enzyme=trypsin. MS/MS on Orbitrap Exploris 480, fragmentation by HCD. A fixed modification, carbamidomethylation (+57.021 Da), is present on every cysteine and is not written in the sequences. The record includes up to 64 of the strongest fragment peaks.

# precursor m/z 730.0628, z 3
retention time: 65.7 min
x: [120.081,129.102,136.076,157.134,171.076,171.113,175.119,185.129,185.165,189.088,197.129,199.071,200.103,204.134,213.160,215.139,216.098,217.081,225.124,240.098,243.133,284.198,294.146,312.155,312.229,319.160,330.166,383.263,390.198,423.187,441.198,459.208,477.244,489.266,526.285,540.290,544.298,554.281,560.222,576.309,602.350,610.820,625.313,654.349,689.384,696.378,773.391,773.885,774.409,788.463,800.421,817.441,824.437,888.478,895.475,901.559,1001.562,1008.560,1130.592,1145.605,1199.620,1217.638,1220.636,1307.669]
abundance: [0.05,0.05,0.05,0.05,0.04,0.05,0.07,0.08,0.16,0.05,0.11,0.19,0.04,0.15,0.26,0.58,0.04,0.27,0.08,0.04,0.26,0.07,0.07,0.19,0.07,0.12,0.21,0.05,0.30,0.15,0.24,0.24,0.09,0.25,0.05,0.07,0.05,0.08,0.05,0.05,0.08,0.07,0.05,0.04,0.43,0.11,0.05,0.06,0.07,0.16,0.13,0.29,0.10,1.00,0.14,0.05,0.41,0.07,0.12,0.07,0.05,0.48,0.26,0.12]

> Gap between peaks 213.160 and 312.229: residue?
The distance between the peaks is 99.069, which fits the residue mass of valine (V), 99.068.

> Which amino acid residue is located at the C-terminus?
R, arginine.

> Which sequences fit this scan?
1) VLVALEQQSPDIAQGVHLDR (confidence 0.99)

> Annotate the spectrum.
175.119 is y1 | 540.290 is y4 | 696.378 is y6 | 824.437 is y7 | 895.475 is y8 | 1008.560 is y9 | 1220.636 is y11 | 610.820 is y11++ | 1307.669 is y12 | 213.160 is b2 | 312.229 is b3 | 383.263 is b4 | 773.391 is y14-H2O++ | 773.885 is y14-NH3++ | 185.165 is a2